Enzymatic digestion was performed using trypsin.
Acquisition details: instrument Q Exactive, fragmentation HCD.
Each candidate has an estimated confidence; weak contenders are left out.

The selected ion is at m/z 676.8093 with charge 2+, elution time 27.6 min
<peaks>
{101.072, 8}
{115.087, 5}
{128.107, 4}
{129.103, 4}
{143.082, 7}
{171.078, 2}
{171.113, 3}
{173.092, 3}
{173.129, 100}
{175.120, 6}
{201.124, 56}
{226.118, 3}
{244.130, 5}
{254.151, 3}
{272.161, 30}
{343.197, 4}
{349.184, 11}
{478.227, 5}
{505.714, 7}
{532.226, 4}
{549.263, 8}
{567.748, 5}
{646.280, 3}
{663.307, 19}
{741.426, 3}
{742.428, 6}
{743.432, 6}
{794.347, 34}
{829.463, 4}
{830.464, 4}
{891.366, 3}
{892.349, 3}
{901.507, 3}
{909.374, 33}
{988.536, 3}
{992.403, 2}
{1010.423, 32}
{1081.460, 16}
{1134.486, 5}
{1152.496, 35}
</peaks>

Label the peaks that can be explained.
mz,ion
175.120,y(1) +R
349.184,y(3) +SS
478.227,y(4) +E
549.263,y(5) +A
663.307,y(6) +N
794.347,y(7) +M
909.374,y(8) +N[+0.9840]
1010.423,y(9) +T
505.714,y(9)++
1081.460,y(10) +A
1152.496,y(11) +A
201.124,b(2) +TV
272.161,b(3) +A
343.197,b(4) +A
646.280,y(6)-NH3
891.366,y(8)-H2O
892.349,y(8)-NH3
992.403,y(9)-H2O
1134.486,y(11)-H2O
567.748,y(11)-H2O++
254.151,b(3)-H2O
173.129,a(2)
115.087,internal AA-CO
143.082,internal AA
171.113,internal VA
173.092,internal AT
226.118,internal AAT-H2O
244.130,internal AAT

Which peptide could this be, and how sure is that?
* TVAATN[+0.9840]MNAESSR (prob. 0.99)

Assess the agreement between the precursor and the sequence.
The calculated m/z is 676.8092, so the error is +0.2 ppm.